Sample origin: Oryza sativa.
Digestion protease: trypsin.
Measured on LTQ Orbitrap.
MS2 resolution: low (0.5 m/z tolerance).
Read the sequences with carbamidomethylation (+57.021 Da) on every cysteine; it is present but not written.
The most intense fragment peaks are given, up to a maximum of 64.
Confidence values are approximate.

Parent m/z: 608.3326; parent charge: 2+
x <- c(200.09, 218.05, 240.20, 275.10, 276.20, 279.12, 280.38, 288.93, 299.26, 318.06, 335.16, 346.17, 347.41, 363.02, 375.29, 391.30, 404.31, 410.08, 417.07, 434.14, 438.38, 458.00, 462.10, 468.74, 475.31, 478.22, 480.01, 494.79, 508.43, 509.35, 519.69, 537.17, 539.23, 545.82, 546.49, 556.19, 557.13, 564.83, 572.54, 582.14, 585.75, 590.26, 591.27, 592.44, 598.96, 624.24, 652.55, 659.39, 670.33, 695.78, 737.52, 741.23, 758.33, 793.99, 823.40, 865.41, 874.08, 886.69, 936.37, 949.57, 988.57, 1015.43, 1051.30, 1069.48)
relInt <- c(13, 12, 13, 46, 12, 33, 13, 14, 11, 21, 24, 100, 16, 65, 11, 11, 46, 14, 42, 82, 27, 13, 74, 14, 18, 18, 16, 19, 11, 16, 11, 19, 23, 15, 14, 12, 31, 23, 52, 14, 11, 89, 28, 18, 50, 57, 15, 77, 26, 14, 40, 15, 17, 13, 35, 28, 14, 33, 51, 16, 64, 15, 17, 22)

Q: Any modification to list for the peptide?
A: No.

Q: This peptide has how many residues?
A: The peptide is 12 residues long.

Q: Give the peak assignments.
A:
659.39	y7
598.96	prec-H2O^2
404.31	y4
886.69	y9
557.13	b5
670.33	b6
539.23	b5-H2O
564.83	y11^2
1069.48	b11
475.31	y5
758.33	y8
1015.43	y10
546.49	y6
508.43	y10^2

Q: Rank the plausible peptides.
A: SIEQVLAAGAEK, probability 0.99

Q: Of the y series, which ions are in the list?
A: y4, y5, y6, y7, y8, y9, y10 and y11.

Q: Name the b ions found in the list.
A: b5, b6 and b11.

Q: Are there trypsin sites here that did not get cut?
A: No missed sites.